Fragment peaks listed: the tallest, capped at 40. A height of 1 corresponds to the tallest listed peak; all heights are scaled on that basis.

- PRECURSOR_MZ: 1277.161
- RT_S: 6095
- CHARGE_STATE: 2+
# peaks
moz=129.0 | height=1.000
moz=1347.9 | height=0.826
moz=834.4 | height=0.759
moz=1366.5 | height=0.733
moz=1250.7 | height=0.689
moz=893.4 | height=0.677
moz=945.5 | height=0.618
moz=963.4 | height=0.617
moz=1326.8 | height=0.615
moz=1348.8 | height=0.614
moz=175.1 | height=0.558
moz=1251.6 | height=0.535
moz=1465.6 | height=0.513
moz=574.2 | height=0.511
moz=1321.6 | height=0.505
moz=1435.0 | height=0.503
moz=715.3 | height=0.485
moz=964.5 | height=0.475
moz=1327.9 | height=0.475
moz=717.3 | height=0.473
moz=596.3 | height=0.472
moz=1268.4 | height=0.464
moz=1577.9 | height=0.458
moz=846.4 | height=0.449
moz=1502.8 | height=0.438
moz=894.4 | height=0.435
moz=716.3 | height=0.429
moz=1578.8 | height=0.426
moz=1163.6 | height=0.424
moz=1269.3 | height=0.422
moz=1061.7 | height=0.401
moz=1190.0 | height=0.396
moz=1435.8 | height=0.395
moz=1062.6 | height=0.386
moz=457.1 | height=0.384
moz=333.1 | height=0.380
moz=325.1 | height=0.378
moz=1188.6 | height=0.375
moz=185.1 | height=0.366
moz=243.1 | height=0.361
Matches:
* LDTTKGVLFLVDTWGGSPFNAASR with an M+1 precursor, 65%
* LDTTKGVLFLVDTWGGSPFN[Deamidated]AASR, 5%
* none of these, 30%
The 1 Da shift has two readings: isotope or deamidation.
Fragment assignments for the leading candidate: [(1250.7, "y12"), (963.4, "y10"), (175.1, "y1"), (1251.6, "y12+i"), (715.3, "b7"), (964.5, "y10+i"), (1577.9, "y15"), (1578.8, "y15+i"), (1061.7, "y20^2"), (333.1, "y3")]

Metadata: Peptides were produced with trypsin as the protease. Instrument and fragmentation method: Orbitrap Fusion, HCD. Fragment tolerance: 0.5 m/z.